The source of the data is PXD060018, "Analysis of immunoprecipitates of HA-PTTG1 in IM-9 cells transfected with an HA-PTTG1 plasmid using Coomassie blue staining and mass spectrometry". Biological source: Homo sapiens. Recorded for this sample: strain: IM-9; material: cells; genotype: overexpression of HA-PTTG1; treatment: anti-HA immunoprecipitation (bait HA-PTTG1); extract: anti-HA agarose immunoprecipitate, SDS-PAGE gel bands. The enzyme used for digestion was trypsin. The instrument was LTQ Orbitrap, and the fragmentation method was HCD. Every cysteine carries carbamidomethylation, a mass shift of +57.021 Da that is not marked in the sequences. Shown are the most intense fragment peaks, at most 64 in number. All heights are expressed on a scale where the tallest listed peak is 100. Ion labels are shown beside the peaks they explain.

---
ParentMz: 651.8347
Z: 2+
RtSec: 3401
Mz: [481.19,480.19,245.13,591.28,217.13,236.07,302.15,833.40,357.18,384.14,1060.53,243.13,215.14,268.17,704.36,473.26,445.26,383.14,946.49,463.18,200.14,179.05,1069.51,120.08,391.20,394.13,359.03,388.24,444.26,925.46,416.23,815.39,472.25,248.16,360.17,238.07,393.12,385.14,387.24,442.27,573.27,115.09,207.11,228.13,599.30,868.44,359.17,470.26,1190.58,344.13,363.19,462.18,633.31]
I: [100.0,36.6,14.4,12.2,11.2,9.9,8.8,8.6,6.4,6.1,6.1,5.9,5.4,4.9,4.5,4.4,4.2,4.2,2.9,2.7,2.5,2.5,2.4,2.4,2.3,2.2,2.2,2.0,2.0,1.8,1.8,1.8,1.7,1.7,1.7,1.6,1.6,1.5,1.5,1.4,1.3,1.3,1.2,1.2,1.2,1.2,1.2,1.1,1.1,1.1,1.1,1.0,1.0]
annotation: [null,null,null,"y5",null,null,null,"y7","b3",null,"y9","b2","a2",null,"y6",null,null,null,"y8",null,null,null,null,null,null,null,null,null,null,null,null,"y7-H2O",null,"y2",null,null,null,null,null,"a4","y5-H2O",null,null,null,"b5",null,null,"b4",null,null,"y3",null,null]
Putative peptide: IENIELPMDTK 99%
PTMs: none; Chemical formula: C56H95N13O20S; Precursor error: +0.9 ppm; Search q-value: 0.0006; Protein: Heterogeneous nuclear ribonucleoprotein D-like (HNRNPDL, O14979); Organism: Homo sapiens; Neutral mass: 1301.655 Da; Cleavage: one end was not made by the enzyme; Order not shown by the fragments: I1-E2, P7-M8, T10-K11